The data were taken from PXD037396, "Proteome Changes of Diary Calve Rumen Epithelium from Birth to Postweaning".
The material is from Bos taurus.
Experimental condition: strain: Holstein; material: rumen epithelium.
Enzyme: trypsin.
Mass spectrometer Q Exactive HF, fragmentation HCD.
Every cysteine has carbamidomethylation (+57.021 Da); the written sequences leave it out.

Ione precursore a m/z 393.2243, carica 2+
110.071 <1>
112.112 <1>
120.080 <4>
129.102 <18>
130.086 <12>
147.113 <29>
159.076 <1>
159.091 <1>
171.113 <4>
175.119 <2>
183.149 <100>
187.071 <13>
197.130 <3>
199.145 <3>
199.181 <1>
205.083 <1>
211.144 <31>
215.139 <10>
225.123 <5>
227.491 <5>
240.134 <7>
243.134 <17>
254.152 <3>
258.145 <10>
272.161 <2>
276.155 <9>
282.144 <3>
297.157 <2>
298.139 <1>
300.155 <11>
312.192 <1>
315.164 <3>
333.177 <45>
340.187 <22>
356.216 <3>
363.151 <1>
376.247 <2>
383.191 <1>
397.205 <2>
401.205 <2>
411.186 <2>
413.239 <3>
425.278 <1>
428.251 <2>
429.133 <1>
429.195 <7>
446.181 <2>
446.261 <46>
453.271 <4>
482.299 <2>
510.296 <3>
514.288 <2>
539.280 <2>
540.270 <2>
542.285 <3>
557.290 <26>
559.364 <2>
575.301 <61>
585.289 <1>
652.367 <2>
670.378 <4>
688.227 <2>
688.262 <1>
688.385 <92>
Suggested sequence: PIELGEK (65%) or IPELGEK (10%)
Neutral mass: 784.434 Da
Peaks accounted for, taking the likeliest candidate: y_1 (147.113), y_2 (276.155), y_3 (333.177), y_4 (446.261), y_5 (575.301), y_6 (688.385), b_2 (211.144), b_3 (340.187), b_4 (453.271), b_5 (510.296), y_1-H2O (129.102), y_1-NH3 (130.086), y_2-H2O (258.145), y_3-H2O (315.164), y_4-H2O (428.251), y_5-H2O (557.290), y_6-H2O (670.378), a_2 (183.149), a_3 (312.192), a_4 (425.278), a_5 (482.299), GE-CO internal (159.076), LG internal (171.113), GE internal (187.071), IE-CO internal (215.139), IE-H2O internal (225.123), IE internal (243.134), ELG-H2O internal (282.144), ELG internal (300.155), IEL internal (356.216), IELG internal (413.239), ELGE internal (429.195)